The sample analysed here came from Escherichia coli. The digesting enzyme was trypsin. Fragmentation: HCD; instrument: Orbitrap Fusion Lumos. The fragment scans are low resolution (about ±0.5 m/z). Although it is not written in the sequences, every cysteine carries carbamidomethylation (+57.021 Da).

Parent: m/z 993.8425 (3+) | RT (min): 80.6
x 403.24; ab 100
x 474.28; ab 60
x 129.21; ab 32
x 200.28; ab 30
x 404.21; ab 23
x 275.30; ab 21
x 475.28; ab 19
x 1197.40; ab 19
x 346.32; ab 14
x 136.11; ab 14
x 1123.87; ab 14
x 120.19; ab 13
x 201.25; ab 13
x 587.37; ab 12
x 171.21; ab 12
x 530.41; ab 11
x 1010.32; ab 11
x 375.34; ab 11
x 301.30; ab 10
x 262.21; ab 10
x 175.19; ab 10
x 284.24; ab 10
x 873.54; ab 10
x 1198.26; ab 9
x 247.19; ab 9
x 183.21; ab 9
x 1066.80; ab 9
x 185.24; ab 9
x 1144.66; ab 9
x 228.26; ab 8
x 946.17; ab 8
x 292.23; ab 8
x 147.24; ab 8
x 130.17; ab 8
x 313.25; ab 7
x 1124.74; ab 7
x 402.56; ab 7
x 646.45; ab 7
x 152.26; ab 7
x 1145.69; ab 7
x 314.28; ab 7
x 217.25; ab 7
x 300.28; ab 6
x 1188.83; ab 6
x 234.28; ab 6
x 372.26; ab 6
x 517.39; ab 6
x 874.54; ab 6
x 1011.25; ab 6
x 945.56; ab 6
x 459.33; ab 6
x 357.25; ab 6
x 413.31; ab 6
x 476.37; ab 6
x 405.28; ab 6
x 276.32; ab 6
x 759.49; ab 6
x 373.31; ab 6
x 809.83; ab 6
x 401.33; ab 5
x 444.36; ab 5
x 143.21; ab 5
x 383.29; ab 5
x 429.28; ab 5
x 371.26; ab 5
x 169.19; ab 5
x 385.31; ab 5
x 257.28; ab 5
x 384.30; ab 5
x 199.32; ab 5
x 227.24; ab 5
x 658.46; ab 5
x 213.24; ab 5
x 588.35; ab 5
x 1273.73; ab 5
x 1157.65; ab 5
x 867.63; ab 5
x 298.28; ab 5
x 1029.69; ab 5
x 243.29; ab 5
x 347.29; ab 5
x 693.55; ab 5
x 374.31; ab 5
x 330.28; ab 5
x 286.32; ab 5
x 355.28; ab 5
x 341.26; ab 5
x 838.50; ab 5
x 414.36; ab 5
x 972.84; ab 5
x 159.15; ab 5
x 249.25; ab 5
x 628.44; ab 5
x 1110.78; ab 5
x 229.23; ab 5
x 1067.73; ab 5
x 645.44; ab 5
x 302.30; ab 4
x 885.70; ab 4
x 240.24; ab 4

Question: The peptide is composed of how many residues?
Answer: Residues: 26.

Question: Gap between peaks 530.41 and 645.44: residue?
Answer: The two peaks differ by 115.03; this matches aspartate (D), residue mass 115.03.

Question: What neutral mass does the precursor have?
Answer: With 1.00728 as the proton mass, (m/z − 1.00728) × 3 = 2978.506 Da.

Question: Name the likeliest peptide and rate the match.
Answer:
1. [-17.0265]-QYQALFNLEGVDLEFRDEALDAIAKK: 99%

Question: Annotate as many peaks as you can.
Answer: b3 403.24, b4 474.28, y1-H2O 129.21, b3 isotope 404.21, y2 275.30, b4 isotope 475.28, y21++ 1197.40, y3 346.32, immonium Y 136.11, y20++ 1123.87, immonium F 120.19, b5 587.37, y5 530.41, y18++ 1010.32, a3 375.34, a2 247.19, y19++ 1066.80, y1 147.24, y4 459.33, b5 isotope 588.35, y6-NH3 628.44, y6 645.44

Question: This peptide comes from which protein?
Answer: ATP-dependent Clp protease ATP-binding subunit ClpX (clpX, P0A6H3), residues 336 to 361.

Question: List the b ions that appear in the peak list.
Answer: b3, b4 and b5.

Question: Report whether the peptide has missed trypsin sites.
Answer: Count: 2. Location: after R16 and K25.